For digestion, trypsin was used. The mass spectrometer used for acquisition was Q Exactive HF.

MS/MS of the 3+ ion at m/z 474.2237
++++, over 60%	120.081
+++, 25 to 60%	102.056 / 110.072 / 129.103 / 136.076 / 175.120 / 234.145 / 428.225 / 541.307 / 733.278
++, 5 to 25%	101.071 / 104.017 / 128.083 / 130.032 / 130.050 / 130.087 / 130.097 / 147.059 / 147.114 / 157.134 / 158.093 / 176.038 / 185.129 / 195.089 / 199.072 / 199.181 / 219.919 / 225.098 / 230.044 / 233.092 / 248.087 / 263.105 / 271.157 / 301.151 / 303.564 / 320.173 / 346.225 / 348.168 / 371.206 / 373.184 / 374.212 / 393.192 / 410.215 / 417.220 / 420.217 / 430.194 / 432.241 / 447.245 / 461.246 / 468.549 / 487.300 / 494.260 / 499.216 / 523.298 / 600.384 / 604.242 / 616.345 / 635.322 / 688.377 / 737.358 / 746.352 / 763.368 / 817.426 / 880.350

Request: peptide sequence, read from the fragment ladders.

The 3+ precursor ion, m/z 474.2237, has neutral mass 1419.649 Da.

y series, read from the C-terminus, starting from water plus a proton (19.018):
y1 147.114: +128.096 = K
y2 234.145: +87.031 = S
y3 371.206: +137.061 = H
y4 428.225: +57.019 = G
y5 541.307: +113.082 = L/I
y6 688.377: +147.070 = F
y7 817.426: +129.049 = E
Last y -> MH+ (whole peptide): 603.23 = unidentified residues

b ions in order from the N-terminus, measured from a proton (1.007):
b? 301.151: +300.144 = unidentified residues
b? 430.194: +129.043 = E
b? 604.242: +174.048 = C(+71.04)
b? 733.278: +129.036 = E
b? 880.350: +147.072 = F

What the steps support is [300.144]EC[+71.0371]EFLGHSK; they leave the rest open. Read L as L or I.

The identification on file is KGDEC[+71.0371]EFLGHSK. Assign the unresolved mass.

- KGD: calculated 300.143, observed 300.144
Calculated mass 1419.645 Da; observed 1419.649 Da.

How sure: 99%
Annotation:
147.11	y1 +K
234.15	y2 +S
371.21	y3 +H
428.23	y4 +G
541.31	y5 +L
271.16	y5++
688.38	y6 +F
817.43	y7 +E
301.15	b3 +KGD
430.19	b4 +E
604.24	b5 +C[+71.0371]
733.28	b6 +E
880.35	b7 +F
129.10	y1-H2O
130.09	y1-NH3
410.22	y4-H2O
523.30	y5-H2O
468.55	precursor-NH3+++
195.09	int(GH)
225.10	int(HS)
102.06	immonium E
110.07	immonium H
120.08	immonium F